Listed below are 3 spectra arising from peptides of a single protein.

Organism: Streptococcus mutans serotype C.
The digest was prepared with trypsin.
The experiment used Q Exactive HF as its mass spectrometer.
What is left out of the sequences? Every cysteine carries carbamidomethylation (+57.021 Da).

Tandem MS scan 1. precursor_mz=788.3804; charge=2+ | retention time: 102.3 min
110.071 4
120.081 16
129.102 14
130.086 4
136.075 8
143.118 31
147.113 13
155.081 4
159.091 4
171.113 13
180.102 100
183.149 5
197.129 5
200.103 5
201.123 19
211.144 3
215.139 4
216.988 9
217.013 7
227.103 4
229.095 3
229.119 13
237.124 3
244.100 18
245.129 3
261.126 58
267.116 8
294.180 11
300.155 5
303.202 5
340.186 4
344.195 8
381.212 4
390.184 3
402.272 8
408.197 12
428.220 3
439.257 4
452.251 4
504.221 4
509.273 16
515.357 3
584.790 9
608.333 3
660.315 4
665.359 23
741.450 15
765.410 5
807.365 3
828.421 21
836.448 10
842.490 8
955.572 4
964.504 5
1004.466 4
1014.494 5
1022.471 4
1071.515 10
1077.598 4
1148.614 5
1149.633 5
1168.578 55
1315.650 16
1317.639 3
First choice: IM(+15.99)FPGWYGVGSAFK
Conf.: 90%
Labelled peaks: y1+ at 147.113, y2+ at 294.180, y4+ at 452.251, y5+ at 509.273, y6+ at 608.333, y7+ at 665.359, y8+ at 828.421, y9+ at 1014.494, y10+ at 1071.515, y11+ at 1168.578, y11++ at 584.790, y12+ at 1315.650, b2+ at 261.126, b3+ at 408.197, y1-H2O+ at 129.102, y1-NH3+ at 130.086, b2-CH4SO+ at 197.129, b3-CH4SO+ at 344.195, b3-H2O+ at 390.184, int. PG at 155.081, int. FP at 245.129, int. PGWY at 504.221, int. PGWYGV at 660.315, immonium F at 120.081, immonium Y at 136.075, immonium W at 159.091

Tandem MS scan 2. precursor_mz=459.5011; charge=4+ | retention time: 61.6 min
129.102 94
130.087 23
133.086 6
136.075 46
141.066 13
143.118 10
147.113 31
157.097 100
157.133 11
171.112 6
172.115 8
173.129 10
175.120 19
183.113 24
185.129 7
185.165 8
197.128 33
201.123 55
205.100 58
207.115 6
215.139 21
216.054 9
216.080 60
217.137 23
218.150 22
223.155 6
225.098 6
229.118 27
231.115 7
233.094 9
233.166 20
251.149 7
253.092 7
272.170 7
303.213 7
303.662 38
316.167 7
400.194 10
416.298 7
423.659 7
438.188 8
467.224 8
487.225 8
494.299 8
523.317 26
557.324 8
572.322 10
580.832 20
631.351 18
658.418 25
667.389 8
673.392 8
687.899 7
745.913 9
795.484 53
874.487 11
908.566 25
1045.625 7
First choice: TMLDLTN(+0.98)HIHELLRK
Conf.: 99%
Labelled peaks: y1+ at 147.113, y2+ at 303.213, y3+ at 416.298, y5+ at 658.418, y6+ at 795.484, y7+ at 908.566, y8+ at 1045.625, y8++ at 523.317, y9++ at 580.832, y10++ at 631.351, y11++ at 687.899, b2+ at 233.094, y1-H2O+ at 129.102, y1-NH3+ at 130.087, y9-NH3++ at 572.322, a2+ at 205.100, int. LTN(+0.98)H at 467.224

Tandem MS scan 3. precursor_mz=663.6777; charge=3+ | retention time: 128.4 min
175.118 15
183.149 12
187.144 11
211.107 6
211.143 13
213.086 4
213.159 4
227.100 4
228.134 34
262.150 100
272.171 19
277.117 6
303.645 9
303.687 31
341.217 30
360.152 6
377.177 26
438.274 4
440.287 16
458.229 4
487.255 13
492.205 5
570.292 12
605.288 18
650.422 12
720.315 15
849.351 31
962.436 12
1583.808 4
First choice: VQIVPLFETIEDLDN(+0.98)SR
Conf.: 99%
Labelled peaks: y1+ at 175.118, y2+ at 262.150, y3+ at 377.177, y4+ at 492.205, y5+ at 605.288, y6+ at 720.315, y7+ at 849.351, y8+ at 962.436, b2+ at 228.134, b3+ at 341.217, b4+ at 440.287, b6+ at 650.422, y3-NH3+ at 360.152, b2-NH3+ at 211.107, int. PL-CO at 183.149, int. PL at 211.143, int. IV at 213.159, int. FE at 277.117, int. PLFE at 487.255

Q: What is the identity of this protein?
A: Phosphoenolpyruvate carboxylase (ppc, Q8DV10).

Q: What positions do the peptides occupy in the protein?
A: TMLDLTNHIHELLRK (146-160), VQIVPLFETIEDLDNSR (520-536), IMFPGWYGVGSAFK (753-766).

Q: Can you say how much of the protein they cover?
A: The peptides include 46 of the 907 residues of the protein (5%).